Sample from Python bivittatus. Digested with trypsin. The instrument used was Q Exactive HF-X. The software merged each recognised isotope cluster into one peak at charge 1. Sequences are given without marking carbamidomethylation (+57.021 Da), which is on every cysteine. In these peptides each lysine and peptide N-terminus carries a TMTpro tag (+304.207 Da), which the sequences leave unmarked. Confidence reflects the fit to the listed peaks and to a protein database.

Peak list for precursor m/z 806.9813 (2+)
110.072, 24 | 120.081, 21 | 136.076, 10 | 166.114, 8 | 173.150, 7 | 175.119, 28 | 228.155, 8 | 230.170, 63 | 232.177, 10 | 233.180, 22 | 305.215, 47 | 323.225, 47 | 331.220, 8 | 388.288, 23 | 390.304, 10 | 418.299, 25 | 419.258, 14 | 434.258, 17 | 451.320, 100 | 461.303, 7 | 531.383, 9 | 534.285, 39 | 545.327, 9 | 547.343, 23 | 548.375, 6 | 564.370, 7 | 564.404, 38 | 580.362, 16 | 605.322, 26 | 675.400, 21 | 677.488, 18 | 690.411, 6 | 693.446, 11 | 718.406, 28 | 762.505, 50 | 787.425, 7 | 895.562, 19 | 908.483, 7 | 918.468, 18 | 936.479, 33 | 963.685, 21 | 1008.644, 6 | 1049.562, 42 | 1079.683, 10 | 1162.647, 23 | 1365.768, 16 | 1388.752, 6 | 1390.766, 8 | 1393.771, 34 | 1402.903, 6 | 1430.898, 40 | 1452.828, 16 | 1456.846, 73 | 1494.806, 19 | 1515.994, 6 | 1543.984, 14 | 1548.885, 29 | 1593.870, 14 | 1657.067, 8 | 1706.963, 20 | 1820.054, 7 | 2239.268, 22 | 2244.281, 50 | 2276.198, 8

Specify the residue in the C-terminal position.
Lysine, written K.

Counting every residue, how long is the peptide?
Number of residues: 9.

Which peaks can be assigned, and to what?
451.320 is y1, 305.215 is whole tag, 1049.562 is b7, 534.285 is b2, 564.404 is y2, 936.479 is b6, 718.406 is b4, 605.322 is b3, 1162.647 is b8, 895.562 is y5, 918.468 is b6-H2O, 677.488 is y3, 419.258 is b1, 1079.683 is y7, 908.483 is a6, 787.425 is b5-H2O, 1008.644 is y6, 690.411 is a4

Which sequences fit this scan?
NDALSMIIK, probability 99%

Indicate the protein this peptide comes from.
ubiquitinyl hydrolase 1 (LOC103062312, A0A9F2R306), residues 304 to 312.

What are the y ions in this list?
y1, y2, y3, y5, y6 and y7.

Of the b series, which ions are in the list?
b1, b2, b3, b4, b6, b7 and b8.

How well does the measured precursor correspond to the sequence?
m/z calculated: 806.9830. Resulting error: -2.1 ppm.